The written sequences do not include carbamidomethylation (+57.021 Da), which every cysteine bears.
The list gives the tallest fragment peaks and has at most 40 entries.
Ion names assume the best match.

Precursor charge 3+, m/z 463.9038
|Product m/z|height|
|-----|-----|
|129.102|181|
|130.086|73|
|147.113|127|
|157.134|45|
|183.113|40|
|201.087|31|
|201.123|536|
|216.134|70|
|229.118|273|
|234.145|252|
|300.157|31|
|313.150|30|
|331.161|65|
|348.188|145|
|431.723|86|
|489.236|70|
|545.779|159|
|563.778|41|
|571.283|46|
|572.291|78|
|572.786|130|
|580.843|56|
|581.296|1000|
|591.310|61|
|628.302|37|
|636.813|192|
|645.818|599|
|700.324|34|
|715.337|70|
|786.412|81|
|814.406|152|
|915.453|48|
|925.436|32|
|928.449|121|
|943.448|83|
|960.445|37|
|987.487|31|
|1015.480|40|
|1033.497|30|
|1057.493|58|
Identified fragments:
147.113  y1
234.145  y2
348.188  y3
591.310  y6
431.723  y8(2+)
489.236  y9(2+)
545.779  y10(2+)
581.296  y11(2+)
645.818  y12(2+)
229.118  b2
300.157  b3
943.448  b9
129.102  y1-H2O
130.086  y1-NH3
216.134  y2-H2O
331.161  y3-NH3
960.445  y9-NH3
572.291  y11-H2O(2+)
572.786  y11-NH3(2+)
636.813  y12-H2O(2+)
925.436  b9-H2O
201.123  a2
915.453  a9
201.087  int EA
Top candidate: VEALDRDSGVNSK, 99%
PTMs: none | Calculated monoisotopic mass: 1388.6896 Da | Intensity explained: 83% | Stretches of unproven order: R6-D7, S8-G9

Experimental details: Sample details: run type: standard. Which fragmentation method? HCD. The peptides are synthetic standards.